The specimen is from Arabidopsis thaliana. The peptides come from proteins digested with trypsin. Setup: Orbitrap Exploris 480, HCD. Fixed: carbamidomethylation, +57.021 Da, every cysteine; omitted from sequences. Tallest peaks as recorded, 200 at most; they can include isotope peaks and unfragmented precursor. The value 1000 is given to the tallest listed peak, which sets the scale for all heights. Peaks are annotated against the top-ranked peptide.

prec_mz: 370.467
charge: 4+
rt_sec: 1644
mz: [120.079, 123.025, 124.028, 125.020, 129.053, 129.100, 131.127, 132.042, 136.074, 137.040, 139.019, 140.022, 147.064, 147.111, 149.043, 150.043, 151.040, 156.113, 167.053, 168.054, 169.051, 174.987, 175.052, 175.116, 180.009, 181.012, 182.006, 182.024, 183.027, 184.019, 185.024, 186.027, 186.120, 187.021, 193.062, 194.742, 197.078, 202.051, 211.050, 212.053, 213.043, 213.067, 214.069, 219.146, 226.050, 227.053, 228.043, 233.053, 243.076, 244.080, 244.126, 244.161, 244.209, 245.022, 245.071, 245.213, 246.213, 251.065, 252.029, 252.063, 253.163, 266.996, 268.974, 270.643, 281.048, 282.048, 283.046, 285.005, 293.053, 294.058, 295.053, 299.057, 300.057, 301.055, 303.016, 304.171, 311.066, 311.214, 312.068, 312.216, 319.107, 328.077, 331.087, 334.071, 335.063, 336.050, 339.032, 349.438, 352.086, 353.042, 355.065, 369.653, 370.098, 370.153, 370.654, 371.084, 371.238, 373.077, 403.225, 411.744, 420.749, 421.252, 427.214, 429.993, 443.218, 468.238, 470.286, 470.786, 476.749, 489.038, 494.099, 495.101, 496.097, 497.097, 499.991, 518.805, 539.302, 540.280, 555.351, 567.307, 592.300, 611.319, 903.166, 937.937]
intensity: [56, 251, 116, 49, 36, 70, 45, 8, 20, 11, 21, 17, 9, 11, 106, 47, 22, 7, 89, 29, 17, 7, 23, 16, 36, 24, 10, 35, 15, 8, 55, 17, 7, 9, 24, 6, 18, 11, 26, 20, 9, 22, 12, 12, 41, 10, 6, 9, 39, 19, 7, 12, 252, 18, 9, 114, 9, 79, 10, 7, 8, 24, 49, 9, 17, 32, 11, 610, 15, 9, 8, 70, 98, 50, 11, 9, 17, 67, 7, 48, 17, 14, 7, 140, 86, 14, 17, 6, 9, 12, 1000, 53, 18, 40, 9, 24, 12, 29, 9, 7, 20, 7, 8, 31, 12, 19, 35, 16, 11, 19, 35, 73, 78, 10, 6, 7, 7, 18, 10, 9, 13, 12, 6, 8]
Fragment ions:
- 175.116: y1 +R
- 555.351: y5
- 420.749: y7^2 +ER
- 470.286: y8^2 +V
- 518.805: y9^2 +P
- 443.218: b5
- 540.280: b6 +P
- 270.643: b6^2
- 411.744: y7-18^2
- 421.252: y7^2 M+1
- 470.786: y8^2 M+1
Candidates:
1. AKDAGPVERPILGR - fairly confident, 90%
Mods: none
Calculated monoisotopic mass: 1477.8365 Da
Explained intensity: 3%
Bond coverage: 5 of 13
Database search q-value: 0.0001
Protein match: Obg-like ATPase 1 (YchF1, Q9SA73)
Protein's organism: Arabidopsis thaliana
Precursor neutral mass: 1477.839 Da
Order taken from the database: A1-G5, E8-R9, P10-G13